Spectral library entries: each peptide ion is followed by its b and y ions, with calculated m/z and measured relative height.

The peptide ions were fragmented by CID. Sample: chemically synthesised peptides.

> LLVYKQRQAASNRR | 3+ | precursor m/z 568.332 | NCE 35
175.119 : 146 y1+
223.135 : 6 y3++
227.175 : 244 b2+
266.651 : 9 y4++
302.170 : 21 y5++
309.205 : 3 b5++
326.244 : 72 b3+
331.220 : 29 y2+
337.688 : 29 y6++
373.234 : 10 b6++
401.718 : 45 y7++
445.263 : 38 y3+
451.285 : 43 b7++
479.768 : 92 y8++
489.307 : 48 b4+
515.314 : 107 b8++
532.295 : 202 y4+
543.797 : 175 y9++
586.351 : 51 b10++
603.332 : 65 y5+
607.845 : 247 y10++
617.402 : 14 b5+
629.867 : 17 b11++
674.369 : 34 y6+
686.888 : 38 b12++
689.377 : 709 y11++
738.911 : 914 y12++
745.461 : 43 b6+
764.939 : 999 b13++
795.453 : 108 y13++
802.428 : 11 y7+
901.562 : 27 b7+
1029.620 : 5 b8+
1100.657 : 7 b9+
1171.695 : 7 b10+
1258.727 : 4 b11+
1372.770 : 4 b12+

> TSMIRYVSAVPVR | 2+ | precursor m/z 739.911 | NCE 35
274.187 : 11 y2+
320.127 : 33 b3+
364.227 : 3 y7++
371.240 : 294 y3+
426.226 : 9 b7++
433.212 : 26 b4+
469.742 : 4 b8++
470.309 : 118 y4+
505.260 : 23 b9++
523.809 : 64 y9++
541.346 : 156 y5+
580.351 : 56 y10++
589.313 : 194 b5+
603.321 : 16 b11++
628.378 : 494 y6+
645.871 : 131 y11++
689.387 : 107 y12++
727.446 : 214 y7+
752.376 : 36 b6+
851.444 : 58 b7+
890.509 : 838 y8+
938.476 : 40 b8+
1009.514 : 276 b9+
1046.611 : 28 y9+
1108.582 : 999 b10+
1205.635 : 15 b11+
1290.735 : 1 y11+
1304.703 : 422 b12+

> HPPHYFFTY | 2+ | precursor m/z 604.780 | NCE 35
182.081 : 50 y1+
235.119 : 67 b2+
283.129 : 288 y2+
316.651 : 37 b5++
332.172 : 10 b3+
390.185 : 184 b6++
430.197 : 100 y3+
439.198 : 4 y6++
463.719 : 426 b7++
469.231 : 115 b4+
514.243 : 999 b8++
536.250 : 321 y8++
577.266 : 63 y4+
632.294 : 171 b5+
740.329 : 44 y5+
779.362 : 335 b6+
877.388 : 12 y6+
926.431 : 440 b7+
974.441 : 44 y7+
1027.479 : 93 b8+
1071.493 : 161 y8+

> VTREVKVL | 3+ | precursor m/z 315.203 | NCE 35
132.102 : 12 y1+
179.116 : 1 b3++
201.123 : 12 b2+
229.670 : 3 y4++
231.170 : 11 y2+
243.637 : 5 b4++
293.171 : 3 b5++
294.192 : 8 y5++
357.219 : 41 b6++
357.224 : 41 b3+
359.265 : 13 y3+
372.242 : 95 y6++
406.753 : 60 b7++
422.766 : 999 y7++
458.334 : 5 y4+
486.267 : 5 b4+
585.336 : 2 b5+
587.376 : 1 y5+
713.430 : 1 b6+

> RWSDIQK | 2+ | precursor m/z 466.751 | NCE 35
147.113 : 91 y1+
252.145 : 1 y4++
275.171 : 45 y2+
295.661 : 1 y5++
329.669 : 23 b5++
343.188 : 14 b2+
388.255 : 600 y3+
393.698 : 14 b6++
430.220 : 20 b3+
503.282 : 7 y4+
545.247 : 999 b4+
590.314 : 19 y5+
658.331 : 382 b5+
776.394 : 44 y6+
786.389 : 493 b6+

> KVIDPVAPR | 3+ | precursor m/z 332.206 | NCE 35
136.589 : 6 y2++
171.131 : 1 b3++
172.108 : 26 y3++
175.119 : 10 y1+
221.642 : 5 y4++
228.171 : 2 b2+
228.644 : 2 b4++
270.169 : 49 y5++
272.172 : 97 y2+
277.171 : 64 b5++
327.682 : 2 y6++
341.255 : 7 b3+
343.209 : 999 y3+
362.224 : 138 b7++
384.224 : 2 y7++
433.758 : 4 y8++
442.277 : 35 y4+
456.282 : 76 b4+
539.330 : 6 y5+
553.334 : 526 b5+
652.403 : 45 b6+
654.357 : 2 y6+
723.440 : 1 b7+

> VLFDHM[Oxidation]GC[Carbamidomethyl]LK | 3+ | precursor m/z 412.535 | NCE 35
147.113 : 7 y1+
213.160 : 558 b2+
239.128 : 6 y4++
260.197 : 2 y2+
306.661 : 9 b5++
360.228 : 19 b3+
381.175 : 170 y6++
420.228 : 1 y3+
438.689 : 177 y7++
475.255 : 10 b4+
477.249 : 20 y4+
488.704 : 5 b8++
512.223 : 54 y8++
545.246 : 8 b9++
568.765 : 999 y9++
612.314 : 5 b5+
624.284 : 20 y5+
761.343 : 5 y6+
876.370 : 2 y7+
976.402 : 1 b8+

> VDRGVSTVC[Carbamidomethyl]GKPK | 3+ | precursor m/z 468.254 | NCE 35
147.113 : 6 y1+
186.106 : 14 b3++
214.616 : 1 b4++
215.103 : 13 b2+
215.145 : 13 y4++
244.166 : 65 y2+
264.150 : 7 b5++
295.160 : 204 y5++
307.666 : 7 b6++
344.694 : 144 y6++
358.190 : 33 b7++
372.261 : 20 y3+
407.725 : 43 b8++
428.225 : 28 b4+
429.282 : 314 y4+
438.734 : 45 y8++
487.740 : 19 b9++
488.268 : 19 y9++
516.251 : 4 b10++
516.779 : 15 y10++
527.294 : 109 b5+
580.298 : 59 b11++
589.313 : 999 y5+
594.830 : 27 y11++
614.326 : 80 b6+
628.824 : 30 b12++
652.343 : 35 y12++
688.381 : 112 y6+
715.373 : 322 b7+
789.429 : 18 y7+
814.442 : 153 b8+
876.461 : 11 y8+
974.472 : 12 b9+
975.529 : 4 y9+
1031.494 : 7 b10+
1032.551 : 5 y10+
1159.589 : 2 b11+

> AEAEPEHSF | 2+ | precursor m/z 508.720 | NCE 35
166.086 : 22 y1+
201.087 : 446 b2+
253.118 : 24 y2+
260.114 : 1 y4++
272.124 : 131 b3+
308.640 : 37 y5++
373.161 : 71 y6++
382.664 : 6 b7++
390.177 : 35 y3+
401.167 : 531 b4+
408.680 : 72 y7++
426.180 : 57 b8++
473.201 : 44 y8++
498.219 : 5 b5+
519.220 : 10 y4+
616.273 : 999 y5+
627.262 : 18 b6+
745.315 : 180 y6+
764.321 : 20 b7+
816.352 : 738 y7+
851.353 : 33 b8+
945.395 : 3 y8+